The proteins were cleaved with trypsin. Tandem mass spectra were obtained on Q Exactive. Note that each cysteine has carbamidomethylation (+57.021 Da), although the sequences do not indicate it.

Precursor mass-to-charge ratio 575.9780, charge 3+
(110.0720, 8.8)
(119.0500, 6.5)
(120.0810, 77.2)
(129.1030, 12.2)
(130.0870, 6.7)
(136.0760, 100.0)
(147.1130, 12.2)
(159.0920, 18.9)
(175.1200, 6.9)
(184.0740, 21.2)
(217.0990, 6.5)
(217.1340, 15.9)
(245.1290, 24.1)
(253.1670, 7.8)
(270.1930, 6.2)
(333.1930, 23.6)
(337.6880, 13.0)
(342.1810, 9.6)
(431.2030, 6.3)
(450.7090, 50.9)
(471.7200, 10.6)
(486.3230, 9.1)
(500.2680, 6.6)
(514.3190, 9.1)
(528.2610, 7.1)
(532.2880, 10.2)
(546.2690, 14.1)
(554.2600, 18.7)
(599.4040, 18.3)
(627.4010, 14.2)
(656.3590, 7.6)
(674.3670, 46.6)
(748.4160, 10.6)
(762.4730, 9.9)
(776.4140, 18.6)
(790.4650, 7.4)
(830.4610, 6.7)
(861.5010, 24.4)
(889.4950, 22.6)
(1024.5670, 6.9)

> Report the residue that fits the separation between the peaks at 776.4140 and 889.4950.
The residue matching the gap of 113.0810 is leucine or isoleucine (L/I), residue mass 113.0841.

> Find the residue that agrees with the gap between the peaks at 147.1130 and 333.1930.
Peak-to-peak difference 186.0800; matches tryptophan (W), residue mass 186.0793.

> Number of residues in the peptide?
It contains 13 residues.

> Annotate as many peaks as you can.
F immonium 120.0810
y1-H2O 129.1030
y1-NH3 130.0870
Y immonium 136.0760
y1 147.1130
W immonium 159.0920
internal-PF-CO 217.1340
internal-PF 245.1290
internal-LR 270.1930
y2 333.1930
y5++ 337.6880
internal-PPF 342.1810
internal-PPFW 528.2610
b4 532.2880
y5 674.3670
a6 748.4160
b6 776.4140
a7 861.5010
b7 889.4950

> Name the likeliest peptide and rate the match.
FDLRPFLYPPFWK [confident]